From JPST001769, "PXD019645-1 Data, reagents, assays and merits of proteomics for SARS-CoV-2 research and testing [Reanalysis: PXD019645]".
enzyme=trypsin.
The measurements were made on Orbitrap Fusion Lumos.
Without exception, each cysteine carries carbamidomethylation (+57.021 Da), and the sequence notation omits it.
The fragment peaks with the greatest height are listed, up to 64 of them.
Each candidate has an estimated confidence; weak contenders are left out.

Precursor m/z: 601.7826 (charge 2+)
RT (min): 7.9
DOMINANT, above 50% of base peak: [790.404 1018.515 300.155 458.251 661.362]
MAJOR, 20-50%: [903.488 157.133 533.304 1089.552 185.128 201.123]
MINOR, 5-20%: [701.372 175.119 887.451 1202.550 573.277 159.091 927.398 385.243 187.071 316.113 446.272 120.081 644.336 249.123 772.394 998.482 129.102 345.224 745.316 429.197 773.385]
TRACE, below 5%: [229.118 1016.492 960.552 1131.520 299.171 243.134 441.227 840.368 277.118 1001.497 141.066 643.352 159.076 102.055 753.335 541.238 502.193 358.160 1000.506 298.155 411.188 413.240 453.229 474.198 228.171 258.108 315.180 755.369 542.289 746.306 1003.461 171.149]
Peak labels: 102.055: immonium E, 159.076: a_2, 159.091: immonium W, 175.119: y_1, 187.071: b_2, 316.113: b_3, 441.227: y_3-NH3, 458.251: y_3, 474.198: a_4, 502.193: b_4, 573.277: y_4, 701.372: y_5, 745.316: b_6, 887.451: y_6, 998.482: y_7-H2O, 1016.492: y_7, 1131.520: y_8, 1202.550: p
Peptide call: ADEWKDPWR, probability 99%
Chemical formula: C55H75N15O16; Precursor mass error: -0.8 ppm; Backbone bonds with an ion: 7 of 8; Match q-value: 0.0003; Precursor neutral mass: 1201.551 Da; Order not shown by the fragments: P7-W8